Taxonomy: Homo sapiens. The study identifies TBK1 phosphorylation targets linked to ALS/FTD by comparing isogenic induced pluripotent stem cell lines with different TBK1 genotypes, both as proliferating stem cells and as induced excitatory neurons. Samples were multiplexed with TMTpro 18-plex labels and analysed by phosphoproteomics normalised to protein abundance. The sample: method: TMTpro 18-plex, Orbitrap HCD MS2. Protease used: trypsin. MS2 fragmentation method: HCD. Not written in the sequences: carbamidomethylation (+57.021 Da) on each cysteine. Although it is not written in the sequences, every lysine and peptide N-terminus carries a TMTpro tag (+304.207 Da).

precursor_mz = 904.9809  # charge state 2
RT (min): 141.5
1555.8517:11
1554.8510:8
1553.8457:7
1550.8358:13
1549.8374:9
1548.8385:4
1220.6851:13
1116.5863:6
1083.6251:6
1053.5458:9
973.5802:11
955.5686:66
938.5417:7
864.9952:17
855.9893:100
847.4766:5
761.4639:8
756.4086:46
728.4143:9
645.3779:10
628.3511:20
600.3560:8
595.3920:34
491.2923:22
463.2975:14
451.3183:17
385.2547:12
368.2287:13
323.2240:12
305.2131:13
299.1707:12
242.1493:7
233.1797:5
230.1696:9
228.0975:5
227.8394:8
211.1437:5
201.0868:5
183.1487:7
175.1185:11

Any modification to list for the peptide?
Yes. Modification entry: phosphorylation on S7.

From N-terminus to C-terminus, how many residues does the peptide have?
It has 12 residues.

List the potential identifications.
WHQPPPS(+79.97)PLPLR 0.99

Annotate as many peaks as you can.
175.1185 (y1 +R), 385.2547 (y3 +PL), 595.3920 (y5 +PL), 1053.5458 (y9), 491.2923 (b1 +W), 628.3511 (b2 +H), 756.4086 (b3 +Q), 368.2287 (y3-NH3), 761.4639 (y7-H3PO4), 955.5686 (y9-H3PO4), 1083.6251 (y10-H3PO4), 1220.6851 (y11-H3PO4), 1116.5863 (b7-H3PO4), 463.2975 (a1), 600.3560 (a2), 728.4143 (a3), 855.9893 (precursor-H3PO4²⁺), 183.1487 (int. PL-CO), 211.1437 (int. PL), 305.2131 (intact tag)

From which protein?
Male-specific lethal 1 homolog (MSL1, Q68DK7), residues 436 to 447.